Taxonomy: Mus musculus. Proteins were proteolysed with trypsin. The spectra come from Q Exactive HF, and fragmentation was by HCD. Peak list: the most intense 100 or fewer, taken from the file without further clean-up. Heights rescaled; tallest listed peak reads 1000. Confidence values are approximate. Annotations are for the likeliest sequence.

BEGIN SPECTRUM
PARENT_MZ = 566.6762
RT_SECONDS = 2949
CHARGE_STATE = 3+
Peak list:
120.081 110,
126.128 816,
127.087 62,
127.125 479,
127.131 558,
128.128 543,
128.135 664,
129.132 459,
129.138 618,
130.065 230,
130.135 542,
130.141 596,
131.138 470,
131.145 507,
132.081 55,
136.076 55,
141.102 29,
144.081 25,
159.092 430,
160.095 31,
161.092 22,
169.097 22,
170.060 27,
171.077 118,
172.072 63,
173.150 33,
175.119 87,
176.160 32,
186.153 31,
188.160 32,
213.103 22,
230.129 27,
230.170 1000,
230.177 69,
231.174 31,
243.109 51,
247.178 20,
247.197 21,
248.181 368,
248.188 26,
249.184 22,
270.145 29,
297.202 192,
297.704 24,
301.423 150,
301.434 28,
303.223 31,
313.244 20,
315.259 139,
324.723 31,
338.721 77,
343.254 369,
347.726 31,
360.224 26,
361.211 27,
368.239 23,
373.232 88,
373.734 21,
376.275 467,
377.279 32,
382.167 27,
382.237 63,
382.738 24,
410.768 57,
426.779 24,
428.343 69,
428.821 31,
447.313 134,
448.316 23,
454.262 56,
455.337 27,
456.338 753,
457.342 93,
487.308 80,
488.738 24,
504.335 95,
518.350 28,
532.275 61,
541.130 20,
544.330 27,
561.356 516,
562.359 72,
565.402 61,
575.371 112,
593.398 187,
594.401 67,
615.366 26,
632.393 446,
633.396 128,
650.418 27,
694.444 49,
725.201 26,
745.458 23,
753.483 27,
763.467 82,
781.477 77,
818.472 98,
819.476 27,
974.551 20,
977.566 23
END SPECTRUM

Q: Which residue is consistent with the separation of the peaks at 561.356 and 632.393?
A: The peaks are 71.037 apart, matching alanine (A) with residue mass 71.037.

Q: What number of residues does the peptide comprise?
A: 11 amino acid residues.

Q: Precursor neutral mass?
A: Taking the proton mass 1.00728 off the m/z and then multiplying by 3 gives 1697.007 Da.

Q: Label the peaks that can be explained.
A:
| m/z | ion |
|---|---|
| 376.275 | y1 +K(tmt) |
| 504.335 | y2 +Q |
| 561.356 | y3 +G |
| 632.393 | y4 +A |
| 818.472 | y5 +W |
| 343.254 | b1 +(tmt)-I |
| 456.338 | b2 +I |
| 593.398 | b3 +H |
| 297.202 | b3(2+) |
| 694.444 | b4 +T |
| 347.726 | b4(2+) |
| 781.477 | b5 +S |
| 487.308 | y2-NH3 |
| 544.330 | y3-NH3 |
| 615.366 | y4-NH3 |
| 338.721 | b4-H2O(2+) |
| 763.467 | b5-H2O |
| 382.237 | b5-H2O(2+) |
| 315.259 | a1 |
| 428.343 | a2 |
| 753.483 | a5 |
| 159.092 | immonium W |
| 230.170 | tag ion |
| 126.128 | reporter |
| 127.125 | reporter |
| 127.131 | reporter |
| 128.128 | reporter |
| 128.135 | reporter |
| 129.132 | reporter |
| 129.138 | reporter |
| 130.135 | reporter |
| 130.141 | reporter |
| 131.138 | reporter |
| 131.145 | reporter |
| 160.095 | immonium W 13C |
| 231.174 | tag ion 13C |
| 297.704 | b3(2+) 13C |
| 377.279 | y1 13C |
| 382.738 | b5-H2O(2+) 13C |
| 457.342 | b2 13C |
| 562.359 | y3 13C |
| 594.401 | b3 13C |
| 633.396 | y4 13C |
| 819.476 | y5 13C |

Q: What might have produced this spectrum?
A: (tmt)-IIHTSVWAGQK(tmt) 0.99

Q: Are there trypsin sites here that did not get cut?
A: No site was missed.

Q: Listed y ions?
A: y1, y2, y3, y4 and y5.